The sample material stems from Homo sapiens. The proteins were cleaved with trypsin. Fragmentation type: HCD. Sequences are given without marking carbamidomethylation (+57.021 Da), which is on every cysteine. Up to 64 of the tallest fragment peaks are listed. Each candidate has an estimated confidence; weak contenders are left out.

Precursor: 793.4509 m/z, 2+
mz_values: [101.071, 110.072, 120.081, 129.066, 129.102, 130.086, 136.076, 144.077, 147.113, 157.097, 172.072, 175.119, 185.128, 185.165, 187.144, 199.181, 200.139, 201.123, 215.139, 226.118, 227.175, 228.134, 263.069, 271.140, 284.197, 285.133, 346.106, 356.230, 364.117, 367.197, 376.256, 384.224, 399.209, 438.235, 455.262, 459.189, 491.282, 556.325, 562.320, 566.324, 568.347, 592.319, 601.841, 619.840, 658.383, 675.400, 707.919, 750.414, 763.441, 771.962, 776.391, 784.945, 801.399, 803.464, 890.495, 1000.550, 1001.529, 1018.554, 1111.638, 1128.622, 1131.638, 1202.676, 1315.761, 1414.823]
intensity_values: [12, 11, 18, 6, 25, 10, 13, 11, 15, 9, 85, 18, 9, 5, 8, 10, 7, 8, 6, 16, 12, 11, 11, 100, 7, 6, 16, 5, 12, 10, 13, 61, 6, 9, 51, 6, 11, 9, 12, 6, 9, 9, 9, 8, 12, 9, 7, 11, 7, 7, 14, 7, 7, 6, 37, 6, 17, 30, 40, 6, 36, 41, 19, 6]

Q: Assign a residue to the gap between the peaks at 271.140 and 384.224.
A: Measured gap 113.084 versus residue mass 113.084: a match to leucine or isoleucine (L/I).

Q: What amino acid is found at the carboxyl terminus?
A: K, lysine.

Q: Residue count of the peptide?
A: It has 14 residues.

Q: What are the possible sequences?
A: [+43.0058]-QVLALQSQLADTKK [secure]

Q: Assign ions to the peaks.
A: [(101.071, "immonium Q"), (129.102, "y1-H2O"), (130.086, "y1-NH3"), (144.077, "a1"), (147.113, "y1"), (172.072, "b1"), (185.128, "LA internal"), (271.140, "b2"), (284.197, "VLA internal"), (356.230, "a3"), (367.197, "b3-NH3"), (376.256, "y3"), (384.224, "b3"), (438.235, "b4-NH3"), (455.262, "b4"), (491.282, "y4"), (562.320, "y5"), (566.324, "y10^2+"), (568.347, "b5"), (601.841, "y11^2+"), (658.383, "y12^2+"), (675.400, "y6"), (707.919, "y13^2+"), (803.464, "y7"), (890.495, "y8"), (1000.550, "y9-H2O"), (1001.529, "y9-NH3"), (1018.554, "y9"), (1131.638, "y10"), (1202.676, "y11"), (1315.761, "y12"), (1414.823, "y13")]